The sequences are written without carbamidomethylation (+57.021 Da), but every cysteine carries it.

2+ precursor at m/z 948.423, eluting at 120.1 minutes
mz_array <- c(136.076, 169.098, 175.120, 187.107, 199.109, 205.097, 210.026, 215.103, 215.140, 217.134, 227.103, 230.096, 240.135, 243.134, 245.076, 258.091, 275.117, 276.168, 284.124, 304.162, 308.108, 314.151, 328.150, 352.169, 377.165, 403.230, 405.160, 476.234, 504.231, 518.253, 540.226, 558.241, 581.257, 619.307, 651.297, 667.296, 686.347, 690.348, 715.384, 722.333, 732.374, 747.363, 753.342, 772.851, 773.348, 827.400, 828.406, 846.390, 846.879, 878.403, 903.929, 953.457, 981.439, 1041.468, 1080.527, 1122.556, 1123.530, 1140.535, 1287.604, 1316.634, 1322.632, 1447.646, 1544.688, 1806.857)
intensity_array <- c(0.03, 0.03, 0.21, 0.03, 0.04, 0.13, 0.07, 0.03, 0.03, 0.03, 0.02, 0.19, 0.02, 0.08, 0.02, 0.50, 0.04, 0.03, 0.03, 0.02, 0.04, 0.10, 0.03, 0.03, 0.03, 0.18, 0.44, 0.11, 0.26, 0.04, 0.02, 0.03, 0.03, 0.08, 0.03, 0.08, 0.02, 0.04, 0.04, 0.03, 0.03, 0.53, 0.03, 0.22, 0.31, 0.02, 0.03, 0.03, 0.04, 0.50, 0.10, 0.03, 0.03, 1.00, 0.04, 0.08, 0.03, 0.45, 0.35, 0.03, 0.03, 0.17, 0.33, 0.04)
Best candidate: FGFPCFVYMGATDVER
Conf.: 0.99
Modified residues: only the fixed ones; Formula: C87H122N20O24S2; Matched intensity: 81%; Order not fixed by the main ion series: F1-G2
Labelled peaks: Y immonium = 136.076 | y1+ = 175.120 | DV-CO internal = 187.107 | b2+ = 205.097 | DV internal = 215.103 | PC-CO internal = 230.096 | PC internal = 258.091 | y2+ = 304.162 | CF internal = 308.108 | b3+ = 352.169 | y3+ = 403.230 | FPC internal = 405.160 | PCFV internal = 504.231 | y4+ = 518.253 | y5+ = 619.307 | PCFVY internal = 667.296 | y6+ = 690.348 | y7+ = 747.363 | y13++ = 772.851 | y13++ iso1 = 773.348 | y14++ = 846.390 | y8+ = 878.403 | y9+ = 1041.468 | y10+ = 1140.535 | y11+ = 1287.604 | y12+ = 1447.646 | y13+ = 1544.688

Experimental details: Protease used: trypsin. The instrument used was Q Exactive.